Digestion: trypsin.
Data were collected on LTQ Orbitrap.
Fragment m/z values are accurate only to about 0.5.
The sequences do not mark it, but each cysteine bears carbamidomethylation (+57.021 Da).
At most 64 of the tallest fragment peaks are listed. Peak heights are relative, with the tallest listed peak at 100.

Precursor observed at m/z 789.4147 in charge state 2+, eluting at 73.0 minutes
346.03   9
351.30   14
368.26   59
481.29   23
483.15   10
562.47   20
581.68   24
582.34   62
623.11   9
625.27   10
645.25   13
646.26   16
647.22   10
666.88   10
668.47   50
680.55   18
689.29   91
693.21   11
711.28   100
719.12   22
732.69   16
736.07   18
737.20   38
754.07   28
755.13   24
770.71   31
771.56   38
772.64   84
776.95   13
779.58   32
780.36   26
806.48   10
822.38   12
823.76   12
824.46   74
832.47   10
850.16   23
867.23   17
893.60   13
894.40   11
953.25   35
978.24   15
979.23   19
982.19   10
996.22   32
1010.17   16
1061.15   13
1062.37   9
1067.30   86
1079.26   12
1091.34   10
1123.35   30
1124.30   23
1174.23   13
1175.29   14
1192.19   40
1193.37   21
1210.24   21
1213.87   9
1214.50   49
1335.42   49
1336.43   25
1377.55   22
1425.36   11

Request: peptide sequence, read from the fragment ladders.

Precursor m/z 789.4147, charge 2+, neutral mass 1576.815 Da.

y ions in order from the C-terminus, measured from water plus a proton (19.018):
y? 368.26: +349.24 = a gap (could be W + Y, in either order)
y? 481.29: +113.03 = L/I
y? 582.34: +101.05 = T
y? 711.28: +128.94 = E
y? 824.46: +113.18 = L/I
y? 953.25: +128.79 = E
y? 1067.30: +114.05 = N
y? 1214.50: +147.20 = F
y? 1377.55: +163.05 = Y
Mass difference, last y ion to MH+: 200.27 = a gap (could be A + E, or L/I + S, or T + V, in either order)

In the b series, reading runs from the N-terminus and begins at a proton (1.007):
b? 625.27: +624.26 = an open gap
b? 754.07: +128.80 = E
b? 867.23: +113.16 = L/I
b? 996.22: +128.99 = E

What the steps support is {200.27}YFNELETL{349.24}; they leave the rest open. Mass does not tell L from I, so L stands for either.

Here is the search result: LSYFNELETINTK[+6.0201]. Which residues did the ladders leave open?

Gap 200.27 -> LS (200.116)
Gap 349.24 -> NTK[+6.0201] (349.206)
Whole peptide: calculated 1576.808 Da, measured 1576.815.

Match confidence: secure, 99%
Fragment annotation: b(3)-H2O (346.03), y(3) (368.26), y(4) (481.29), a(4) (483.15), y(5) (582.34), b(5) (625.27), y(11)^2+ (689.29), y(6)-H2O (693.21), y(6) (711.28), y(12)^2+ (732.69), b(6)-H2O (736.07), b(6)-NH3 (737.20), b(6) (754.07), y(7) (824.46), b(7) (867.23), y(8) (953.25), b(8)-H2O (978.24), b(8)-NH3 (979.23), b(8) (996.22), y(9) (1067.30), b(9)-H2O (1079.26), y(10) (1214.50), y(11) (1377.55)